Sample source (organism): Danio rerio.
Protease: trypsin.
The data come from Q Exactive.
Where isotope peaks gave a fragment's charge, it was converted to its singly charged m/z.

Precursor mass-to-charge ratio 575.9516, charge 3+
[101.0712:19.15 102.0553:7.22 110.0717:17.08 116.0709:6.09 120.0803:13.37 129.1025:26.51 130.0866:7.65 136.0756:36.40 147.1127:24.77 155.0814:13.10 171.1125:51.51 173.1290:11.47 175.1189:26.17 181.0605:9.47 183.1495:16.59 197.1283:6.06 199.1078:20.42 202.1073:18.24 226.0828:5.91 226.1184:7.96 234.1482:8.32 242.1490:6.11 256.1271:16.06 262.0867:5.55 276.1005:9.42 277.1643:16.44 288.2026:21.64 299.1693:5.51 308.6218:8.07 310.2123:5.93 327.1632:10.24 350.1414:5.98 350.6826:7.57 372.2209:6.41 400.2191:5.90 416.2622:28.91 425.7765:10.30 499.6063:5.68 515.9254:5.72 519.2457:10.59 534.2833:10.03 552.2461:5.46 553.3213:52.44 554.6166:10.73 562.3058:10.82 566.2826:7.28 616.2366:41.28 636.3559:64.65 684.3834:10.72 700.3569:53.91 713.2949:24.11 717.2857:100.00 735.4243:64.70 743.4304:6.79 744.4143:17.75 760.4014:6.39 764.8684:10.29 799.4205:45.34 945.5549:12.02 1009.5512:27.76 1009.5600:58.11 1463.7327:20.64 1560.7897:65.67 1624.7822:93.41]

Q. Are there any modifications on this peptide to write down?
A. Modified: yes (oxidation on M5 and oxidation on M11).

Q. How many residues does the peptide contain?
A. 15 residues in total.

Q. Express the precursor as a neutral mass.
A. (m/z − 1.00728) × 3 = 1724.833 Da.

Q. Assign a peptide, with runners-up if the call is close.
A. TPGAM(ox)ENPLVM(ox)HQLR (almost certain, 99%)

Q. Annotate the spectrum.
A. 175.1189 = y1, 288.2026 = y2, 416.2622 = y3, 553.3213 = y4, 277.1643 = y4++, 700.3569 = y5, 350.6826 = y5++, 799.4205 = y6, 400.2191 = y6++, 1009.5600 = y8, 562.3058 = y9++, 1624.7822 = y14, 199.1078 = b2, 256.1271 = b3, 327.1632 = b4, 717.2857 = b7, 636.3559 = y5-CH4SO, 735.4243 = y6-CH4SO, 1463.7327 = y13-CH4SO, 1560.7897 = y14-CH4SO, 171.1125 = a2, 299.1693 = a4, 554.6166 = prec-CH4SO+++, 155.0814 = internal-PG, 226.1184 = internal-PGA, 242.1490 = internal-QL, 276.1005 = internal-GAM(ox), 310.2123 = internal-PLV, 616.2366 = internal-PGAM(ox)EN, 101.0712 = imm(Q), 102.0553 = imm(E), 110.0717 = imm(H)

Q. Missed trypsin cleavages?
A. No, none.